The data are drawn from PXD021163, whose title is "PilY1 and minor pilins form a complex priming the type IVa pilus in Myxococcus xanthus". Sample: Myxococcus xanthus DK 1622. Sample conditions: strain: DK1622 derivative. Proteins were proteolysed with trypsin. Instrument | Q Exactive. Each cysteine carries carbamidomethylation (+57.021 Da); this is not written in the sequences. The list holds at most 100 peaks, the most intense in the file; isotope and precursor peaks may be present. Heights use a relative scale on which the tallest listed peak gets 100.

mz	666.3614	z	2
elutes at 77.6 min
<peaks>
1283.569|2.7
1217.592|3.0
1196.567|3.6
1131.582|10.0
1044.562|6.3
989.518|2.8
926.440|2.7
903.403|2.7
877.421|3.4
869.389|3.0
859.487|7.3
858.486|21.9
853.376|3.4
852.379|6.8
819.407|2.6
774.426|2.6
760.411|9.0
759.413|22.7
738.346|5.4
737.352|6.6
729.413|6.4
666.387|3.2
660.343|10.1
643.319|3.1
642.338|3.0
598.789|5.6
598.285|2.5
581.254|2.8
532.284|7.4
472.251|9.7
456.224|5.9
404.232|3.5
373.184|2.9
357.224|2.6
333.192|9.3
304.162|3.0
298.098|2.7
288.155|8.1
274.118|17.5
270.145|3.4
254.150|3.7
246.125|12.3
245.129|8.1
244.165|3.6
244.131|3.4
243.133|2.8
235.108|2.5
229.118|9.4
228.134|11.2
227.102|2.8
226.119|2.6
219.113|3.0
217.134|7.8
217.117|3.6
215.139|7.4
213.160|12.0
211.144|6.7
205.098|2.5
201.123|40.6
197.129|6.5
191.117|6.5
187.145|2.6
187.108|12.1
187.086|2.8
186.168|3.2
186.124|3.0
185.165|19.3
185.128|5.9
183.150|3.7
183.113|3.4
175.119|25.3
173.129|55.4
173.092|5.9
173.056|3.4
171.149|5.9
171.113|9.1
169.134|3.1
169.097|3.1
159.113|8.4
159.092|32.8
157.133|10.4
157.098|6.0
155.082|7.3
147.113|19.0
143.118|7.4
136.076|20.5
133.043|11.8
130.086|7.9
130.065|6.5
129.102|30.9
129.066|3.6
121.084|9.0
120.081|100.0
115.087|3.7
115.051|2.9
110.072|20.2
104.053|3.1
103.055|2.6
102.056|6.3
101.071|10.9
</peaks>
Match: SLSWVVQQAWK
Match probability: 0.99
Not ruled out: none found
Mods: none; Elemental formula: C63H94N16O16; Error: +3.7 ppm; Share of listed intensity explained: 38%; Bond coverage: 9 of 10; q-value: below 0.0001; Protein's organism: Myxococcus xanthus; Observed mass: 1330.708 Da
Peak annotations:
mz,ion
101.07,imm(Q)
129.10,y1-H2O
130.09,y1-NH3
147.11,y1
159.09,imm(W)
173.13,a2
183.11,b2-H2O
201.12,b2
270.15,b3-H2O
288.16,b3
333.19,y2
373.18,internal-SWV
404.23,y3
456.22,b4-H2O
472.25,internal-SWVV
532.28,y4
643.32,y5-NH3
660.34,y5
759.41,y6
760.41,y6 M+1
858.49,y7
859.49,y7 M+1
1044.56,y8
1131.58,y9